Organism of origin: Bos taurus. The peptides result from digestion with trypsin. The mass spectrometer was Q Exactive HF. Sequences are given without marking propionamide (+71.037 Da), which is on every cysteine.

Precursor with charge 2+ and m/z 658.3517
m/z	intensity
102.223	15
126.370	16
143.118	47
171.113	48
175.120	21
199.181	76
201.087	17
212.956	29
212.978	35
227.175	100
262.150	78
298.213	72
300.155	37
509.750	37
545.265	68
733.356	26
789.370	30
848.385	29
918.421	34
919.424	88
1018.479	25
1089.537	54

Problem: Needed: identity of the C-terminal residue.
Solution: The residue is arginine (R).

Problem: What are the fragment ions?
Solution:
b2 227.175
y8 919.424
y2 262.150
a2 199.181
b3 298.213
y10++ 545.265
y10 1089.537
internal AV 171.113
internal AV-CO 143.118
y9++ 509.750
y7 848.385
y6 733.356
y9 1018.479
y1 175.120

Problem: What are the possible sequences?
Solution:
1) ILAVADNNKDSR (99%)

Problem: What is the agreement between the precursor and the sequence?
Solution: The m/z should be 658.3519 in theory, so the error is -0.3 ppm.

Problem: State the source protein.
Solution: Plastin-1 (PLS1, A6H742), residues 59 to 70.

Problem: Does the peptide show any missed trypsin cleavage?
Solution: 1 found, after K9.

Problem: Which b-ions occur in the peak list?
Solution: b2 and b3.